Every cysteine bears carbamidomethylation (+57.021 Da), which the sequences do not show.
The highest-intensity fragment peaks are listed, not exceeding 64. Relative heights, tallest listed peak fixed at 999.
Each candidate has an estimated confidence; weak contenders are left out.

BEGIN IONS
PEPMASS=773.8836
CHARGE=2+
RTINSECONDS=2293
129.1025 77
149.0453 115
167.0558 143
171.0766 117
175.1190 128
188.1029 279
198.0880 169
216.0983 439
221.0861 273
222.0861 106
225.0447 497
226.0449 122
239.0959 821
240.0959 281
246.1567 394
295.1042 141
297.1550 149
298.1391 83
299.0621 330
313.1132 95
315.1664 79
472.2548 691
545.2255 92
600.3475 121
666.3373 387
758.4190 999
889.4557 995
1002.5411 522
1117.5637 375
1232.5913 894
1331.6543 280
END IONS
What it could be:
1. NTVDDLMGTKPEAR (confidence 99%)
Elemental formula: C63H107N19O24S | Calculated mass: 1545.7457 Da | Source protein: DNA topoisomerase 4 subunit B (parE, Q577Z0) | Location: 670-683 | Protein's organism: Brucella abortus | Measured neutral mass: 1545.753 Da | Residues whose order the peaks leave open: N1-T2, G8-T9, P11-E12
Labelled peaks: 175.1190 is y1; 246.1567 is y2; 472.2548 is y4; 600.3475 is y5; 758.4190 is y7; 889.4557 is y8; 1002.5411 is y9; 1117.5637 is y10; 1232.5913 is y11; 1331.6543 is y12; 666.3373 is y12++; 216.0983 is b2; 315.1664 is b3; 545.2255 is b5; 198.0880 is b2-H2O; 297.1550 is b3-H2O; 298.1391 is b3-NH3; 188.1029 is a2

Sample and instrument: The sample under study is from Brucella abortus. The sample: strain: 104-M; material: cells. The proteins were cleaved with trypsin. Data were collected on Q Exactive.